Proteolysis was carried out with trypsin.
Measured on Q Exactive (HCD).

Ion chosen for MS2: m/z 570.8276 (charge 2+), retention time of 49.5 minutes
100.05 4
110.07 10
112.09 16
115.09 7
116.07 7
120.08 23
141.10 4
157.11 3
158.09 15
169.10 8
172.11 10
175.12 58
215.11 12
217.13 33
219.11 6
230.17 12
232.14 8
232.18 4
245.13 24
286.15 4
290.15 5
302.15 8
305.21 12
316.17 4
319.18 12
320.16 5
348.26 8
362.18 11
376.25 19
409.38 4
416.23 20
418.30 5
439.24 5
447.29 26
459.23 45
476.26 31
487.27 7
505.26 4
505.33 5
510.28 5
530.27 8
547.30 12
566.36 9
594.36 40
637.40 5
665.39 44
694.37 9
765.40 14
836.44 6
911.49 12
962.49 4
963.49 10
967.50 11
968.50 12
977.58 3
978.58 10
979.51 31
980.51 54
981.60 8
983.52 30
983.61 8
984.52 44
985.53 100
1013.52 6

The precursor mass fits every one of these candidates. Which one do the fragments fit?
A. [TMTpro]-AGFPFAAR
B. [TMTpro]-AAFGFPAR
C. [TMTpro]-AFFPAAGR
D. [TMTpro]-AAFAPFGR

Choose D, [TMTpro]-AAFAPFGR. Matching the b and y ions to the spectrum gives 3 for A, 7 for B, 4 for C and 10 for D.

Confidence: 99%
Assigned peaks: 112.09 -> R-NH3 immonium, 120.08 -> F immonium, 157.11 -> y1-H2O, 158.09 -> y1-NH3, 175.12 -> y1, 215.11 -> y2-NH3, 232.14 -> y2, 290.15 -> internal AFA, 302.15 -> internal PFG, 305.21 -> tag ion, 316.17 -> internal FAP, 348.26 -> a1, 362.18 -> y3-NH3, 376.25 -> b1, 447.29 -> b2, 459.23 -> y4-NH3, 476.26 -> y4, 530.27 -> y5-NH3, 547.30 -> y5, 566.36 -> a3, 594.36 -> b3, 637.40 -> a4, 665.39 -> b4, 694.37 -> y6, 765.40 -> y7